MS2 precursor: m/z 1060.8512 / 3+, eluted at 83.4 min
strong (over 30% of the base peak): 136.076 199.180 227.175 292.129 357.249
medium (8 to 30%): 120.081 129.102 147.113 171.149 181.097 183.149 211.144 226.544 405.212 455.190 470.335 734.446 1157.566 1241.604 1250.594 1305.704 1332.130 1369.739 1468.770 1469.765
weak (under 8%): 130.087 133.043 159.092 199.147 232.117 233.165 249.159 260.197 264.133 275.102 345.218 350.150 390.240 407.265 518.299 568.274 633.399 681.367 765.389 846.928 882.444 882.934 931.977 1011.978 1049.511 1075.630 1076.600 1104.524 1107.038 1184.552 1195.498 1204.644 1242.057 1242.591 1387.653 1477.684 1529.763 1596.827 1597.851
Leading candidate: IIYQYWTDENEEKYTENNITYIPIK (near certain)
Modified residues: none
Error: -0.7 ppm
Species: Fervidobacterium pennivorans
Precursor neutral mass: 3179.532 Da
Order not fixed by the main ion series: E9-K13, E16-I19
Fragment annotation:
m/z 357.249: y3
m/z 199.180: a2
m/z 136.076: immonium Y
m/z 227.175: b2
m/z 292.129: int. YQ
m/z 147.113: y1
m/z 129.102: y1-H2O
m/z 183.149: int. IP-CO
m/z 470.335: y4
m/z 1332.130: y21++
m/z 734.446: y6
m/z 1250.594: y20++
m/z 211.144: int. IP
m/z 1469.765: y12 M+1
m/z 1157.566: y19++
m/z 1468.770: y12
m/z 455.190: int. YQY
m/z 1305.704: y11
m/z 405.212: int. IYQ
m/z 1241.604: y20-H2O++
m/z 1477.684: y23++
m/z 390.240: b3
m/z 518.299: b4
m/z 1387.653: y22-NH3++
m/z 1204.644: y10
m/z 264.133: int. YQ-CO
m/z 159.092: immonium W
m/z 350.150: int. YW
m/z 1107.038: y18++
m/z 633.399: y5
m/z 130.087: y1-NH3
m/z 568.274: int. IYQY
m/z 260.197: y2
m/z 681.367: b5
m/z 1049.511: y17++

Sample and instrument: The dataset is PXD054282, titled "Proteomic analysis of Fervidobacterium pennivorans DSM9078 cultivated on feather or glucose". Sample origin: Fervidobacterium pennivorans DSM 9078. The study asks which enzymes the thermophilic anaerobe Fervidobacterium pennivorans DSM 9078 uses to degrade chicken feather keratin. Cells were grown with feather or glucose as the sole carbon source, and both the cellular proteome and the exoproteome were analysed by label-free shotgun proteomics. Sample details: strain: DSM 9078; genome: CP003260. Proteins were digested with trypsin. Measured on Orbitrap Exploris 480.